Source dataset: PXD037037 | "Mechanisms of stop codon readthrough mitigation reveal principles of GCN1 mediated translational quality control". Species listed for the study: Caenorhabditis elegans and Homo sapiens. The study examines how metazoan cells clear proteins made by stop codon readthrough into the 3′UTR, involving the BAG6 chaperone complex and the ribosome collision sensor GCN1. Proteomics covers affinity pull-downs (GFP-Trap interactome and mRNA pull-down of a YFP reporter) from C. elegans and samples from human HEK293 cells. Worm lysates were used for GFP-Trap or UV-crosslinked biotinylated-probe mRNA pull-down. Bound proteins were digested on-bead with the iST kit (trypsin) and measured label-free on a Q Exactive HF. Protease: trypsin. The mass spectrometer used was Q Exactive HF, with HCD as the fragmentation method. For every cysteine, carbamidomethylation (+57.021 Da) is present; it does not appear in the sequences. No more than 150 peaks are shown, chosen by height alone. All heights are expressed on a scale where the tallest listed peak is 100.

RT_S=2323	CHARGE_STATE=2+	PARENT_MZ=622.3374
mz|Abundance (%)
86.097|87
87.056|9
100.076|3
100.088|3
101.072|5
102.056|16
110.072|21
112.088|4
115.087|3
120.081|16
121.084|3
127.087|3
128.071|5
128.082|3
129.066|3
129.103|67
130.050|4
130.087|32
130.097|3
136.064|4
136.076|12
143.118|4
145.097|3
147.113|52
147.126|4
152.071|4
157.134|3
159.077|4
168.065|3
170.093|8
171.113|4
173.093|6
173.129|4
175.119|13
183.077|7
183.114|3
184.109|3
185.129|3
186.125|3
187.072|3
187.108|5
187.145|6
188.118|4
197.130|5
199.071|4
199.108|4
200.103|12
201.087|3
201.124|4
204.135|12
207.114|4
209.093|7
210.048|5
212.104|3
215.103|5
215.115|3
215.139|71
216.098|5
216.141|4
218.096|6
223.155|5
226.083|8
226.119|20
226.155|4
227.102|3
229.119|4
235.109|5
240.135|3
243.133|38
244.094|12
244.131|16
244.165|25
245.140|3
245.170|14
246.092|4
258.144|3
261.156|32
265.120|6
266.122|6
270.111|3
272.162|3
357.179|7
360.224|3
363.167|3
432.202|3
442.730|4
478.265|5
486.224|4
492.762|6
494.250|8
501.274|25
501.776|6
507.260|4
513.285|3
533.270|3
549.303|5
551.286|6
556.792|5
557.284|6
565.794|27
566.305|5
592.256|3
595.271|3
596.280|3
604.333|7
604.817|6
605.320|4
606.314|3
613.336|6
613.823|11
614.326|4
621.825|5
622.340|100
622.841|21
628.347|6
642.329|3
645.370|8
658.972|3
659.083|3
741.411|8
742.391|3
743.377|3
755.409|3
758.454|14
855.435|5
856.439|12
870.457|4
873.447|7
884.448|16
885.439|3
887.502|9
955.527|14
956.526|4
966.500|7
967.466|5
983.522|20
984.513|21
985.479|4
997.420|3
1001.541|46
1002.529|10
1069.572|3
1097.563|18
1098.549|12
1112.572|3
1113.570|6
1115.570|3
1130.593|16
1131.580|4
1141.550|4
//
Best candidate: LENELREVNK [99%]
Mods: none
Elemental formula: C52H90N16O19
Theoretical neutral mass: 1242.6568 Da
Backbone bonds with an ion: 9 of 9
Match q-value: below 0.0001
Source protein: V-type proton ATPase 116 kDa subunit a 1 (unc-32, P30628)
Location: 116-125
Taxon: Caenorhabditis elegans
Neutral mass: 1242.660 Da
Order taken from the database: none
Explained peaks: 147.11: y1 | 261.16: y2 | 360.22: y3 | 645.37: y5 | 758.45: y6 | 887.50: y7 | 1001.54: y8 | 501.27: y8^2 | 1130.59: y9 | 565.79: y9^2 | 243.13: b2 | 357.18: b3 | 486.22: b4 | 755.41: b6 | 884.45: b7 | 442.73: b7^2 | 983.52: b8 | 1097.56: b9 | 129.10: y1-18 | 130.09: y1-17 | 244.13: y2-17 | 628.35: y5-17 | 984.51: y8-17 | 492.76: y8-17^2 | 1112.57: y9-18 | 1113.57: y9-17 | 556.79: y9-18^2 | 557.28: y9-17^2 | 966.50: b8-17 | 215.14: a2 | 955.53: a8 | 1069.57: a9 | 613.34: precursor-18^2 | 613.82: precursor-17^2 | 622.34: precursor^2 | 201.12: int. EV-28 | 216.10: int. EN-28 | 226.08: int. EN-18 | 229.12: int. EV | 244.09: int. EN | 86.10: immonium L/I | 87.06: immonium N | 102.06: immonium E | 112.09: immonium R-17 | 216.14: a2 13C | 501.78: y8^2 13C | 614.33: precursor-17^2 13C | 622.84: precursor^2 13C | 956.53: a8 13C